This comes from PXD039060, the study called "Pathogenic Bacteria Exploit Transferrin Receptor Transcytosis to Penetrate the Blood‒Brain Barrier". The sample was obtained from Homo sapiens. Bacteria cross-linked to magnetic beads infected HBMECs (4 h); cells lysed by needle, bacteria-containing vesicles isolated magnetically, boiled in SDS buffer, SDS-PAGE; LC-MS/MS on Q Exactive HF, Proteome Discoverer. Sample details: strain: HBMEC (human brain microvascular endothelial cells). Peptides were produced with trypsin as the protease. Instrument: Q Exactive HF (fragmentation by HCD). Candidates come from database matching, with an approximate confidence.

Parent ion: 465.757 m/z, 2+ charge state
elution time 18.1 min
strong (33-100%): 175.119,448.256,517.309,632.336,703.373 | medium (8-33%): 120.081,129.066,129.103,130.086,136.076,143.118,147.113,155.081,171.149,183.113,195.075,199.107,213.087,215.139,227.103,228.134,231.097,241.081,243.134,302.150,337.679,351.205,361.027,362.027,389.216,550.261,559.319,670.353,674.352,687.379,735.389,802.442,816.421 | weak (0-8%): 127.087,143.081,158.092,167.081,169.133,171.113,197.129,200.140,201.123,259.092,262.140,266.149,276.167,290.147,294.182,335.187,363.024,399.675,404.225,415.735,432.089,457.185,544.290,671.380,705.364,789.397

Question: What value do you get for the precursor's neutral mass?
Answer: Neutral mass: 929.499 Da; formula: (m/z − 1.00728) × 2.

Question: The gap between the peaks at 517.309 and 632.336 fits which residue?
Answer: Measured gap 115.027 versus residue mass 115.027: a match to aspartate (D).

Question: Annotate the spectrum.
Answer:
- 147.113: y(1) +K
- 262.140: y(2) +D
- 517.309: y(4) +RV
- 632.336: y(5) +D
- 703.373: y(6) +A
- 228.134: b(2) +VQ
- 335.187: b(6)++
- 129.103: y(1)-H2O
- 130.086: y(1)-NH3
- 200.140: a(2)

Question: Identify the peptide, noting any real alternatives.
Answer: VQADRVDK [very likely]

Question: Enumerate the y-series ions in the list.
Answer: y1, y2, y4, y5 and y6.

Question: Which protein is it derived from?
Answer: Src substrate cortactin (CTTN, Q14247), residues 164 to 171.

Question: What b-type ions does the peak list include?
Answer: b2 and b6.